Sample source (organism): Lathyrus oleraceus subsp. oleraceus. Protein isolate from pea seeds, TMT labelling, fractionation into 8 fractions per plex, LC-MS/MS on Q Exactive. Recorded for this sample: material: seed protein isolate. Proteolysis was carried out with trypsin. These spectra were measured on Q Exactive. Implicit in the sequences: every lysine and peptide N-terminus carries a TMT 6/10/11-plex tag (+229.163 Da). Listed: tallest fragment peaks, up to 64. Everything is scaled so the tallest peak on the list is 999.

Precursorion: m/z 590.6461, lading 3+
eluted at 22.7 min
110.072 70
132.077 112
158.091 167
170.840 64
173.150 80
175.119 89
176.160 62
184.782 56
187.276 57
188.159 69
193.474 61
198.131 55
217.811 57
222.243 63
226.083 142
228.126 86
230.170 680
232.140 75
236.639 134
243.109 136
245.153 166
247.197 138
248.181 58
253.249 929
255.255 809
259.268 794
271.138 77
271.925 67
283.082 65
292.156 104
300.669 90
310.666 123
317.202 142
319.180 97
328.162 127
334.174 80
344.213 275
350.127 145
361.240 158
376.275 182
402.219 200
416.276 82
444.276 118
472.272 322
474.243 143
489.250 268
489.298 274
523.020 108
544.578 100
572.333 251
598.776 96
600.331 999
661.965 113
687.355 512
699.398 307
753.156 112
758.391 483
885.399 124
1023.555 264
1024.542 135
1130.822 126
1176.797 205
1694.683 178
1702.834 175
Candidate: NQQVNQAAGGVNQGR
P(correct): 99%
Alternative assignments: none close
Chemical formula: C68[13C]4H121N26[15N]O25 | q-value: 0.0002 | Protein: RRM domain-containing protein (KIW84_054736, A0A9D5AHU2) | Location: 336-350 | Observed mass: 1768.916 Da | Order taken from the database: N5-A7, G9-V11, N12-Q13
Ions assigned: 158.091 (y1-17), 175.119 (y1), 230.170 (cleaved tag), 232.140 (y2), 271.138 (int QAA), 328.162 (int QAAG), 344.213 (b1), 444.276 (a2), 472.272 (b2), 474.243 (y4), 572.333 (a3), 600.331 (b3), 687.355 (y7), 699.398 (b4), 758.391 (y8)